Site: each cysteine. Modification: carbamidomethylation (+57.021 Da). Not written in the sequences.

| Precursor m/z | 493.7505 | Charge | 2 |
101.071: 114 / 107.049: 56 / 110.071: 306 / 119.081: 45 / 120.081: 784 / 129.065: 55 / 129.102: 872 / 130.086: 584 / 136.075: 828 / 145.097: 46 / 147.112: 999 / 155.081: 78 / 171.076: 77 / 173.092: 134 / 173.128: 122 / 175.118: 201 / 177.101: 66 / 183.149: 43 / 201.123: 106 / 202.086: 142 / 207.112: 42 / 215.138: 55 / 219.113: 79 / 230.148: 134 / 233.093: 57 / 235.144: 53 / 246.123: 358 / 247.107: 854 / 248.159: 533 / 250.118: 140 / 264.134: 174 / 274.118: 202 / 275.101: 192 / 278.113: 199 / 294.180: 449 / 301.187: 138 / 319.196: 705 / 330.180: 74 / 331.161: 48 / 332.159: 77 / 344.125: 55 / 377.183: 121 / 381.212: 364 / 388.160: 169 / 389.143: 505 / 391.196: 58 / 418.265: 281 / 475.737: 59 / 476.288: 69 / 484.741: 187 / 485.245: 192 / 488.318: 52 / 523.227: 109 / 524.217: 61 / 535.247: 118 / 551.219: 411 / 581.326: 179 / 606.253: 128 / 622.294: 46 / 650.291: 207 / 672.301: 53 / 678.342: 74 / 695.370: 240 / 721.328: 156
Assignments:
y1	147.11
y1-H2O	129.10
immonium Y	136.08
y3	319.20
y1-NH3	130.09
y2	248.16
b3-NH3	389.14
b4-H2O	551.22
y4	418.27
y6	695.37
b5-H2O	650.29
b2-H2O	274.12
int. YN	278.11
precursor-H2O++ isotope	485.25
b2-NH3	275.10
precursor-H2O++	484.74
y5	581.33
a2	264.13
b3-H2O	388.16
b6-H2O	721.33
int. YN-CO	250.12
y3-H2O	301.19
int. AT	173.09
y2-H2O	230.15
int. NYV	377.18
a1	101.07
y4-NH3++	201.12
int. AT-H2O	155.08
y6-NH3	678.34
int. AT-CO	145.10
Likeliest peptide: QYNYVATK
Probability correct: 99%
Precursor mass error: -0.5 ppm
Intensity explained: 63%
Bonds covered: 6 of 7
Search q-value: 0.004
From protein: Carbamoyl phosphate synthase arginine-specific large chain (DASC09_018130, A0AAV5QI21)
Residues the ladder does not order: Q1-Y2

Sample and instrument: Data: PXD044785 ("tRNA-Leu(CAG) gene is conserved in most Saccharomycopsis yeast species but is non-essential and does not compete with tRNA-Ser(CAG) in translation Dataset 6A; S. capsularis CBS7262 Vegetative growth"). Source species: Saccharomycopsis capsularis. Sample conditions: strain: CBS7262; material: cells; time: vegetative growth, 3 days; medium: YPD agar. The proteins were cleaved with trypsin. Measurements were performed with Q Exactive as the instrument. Note that fragments of known charge are reported as if singly charged.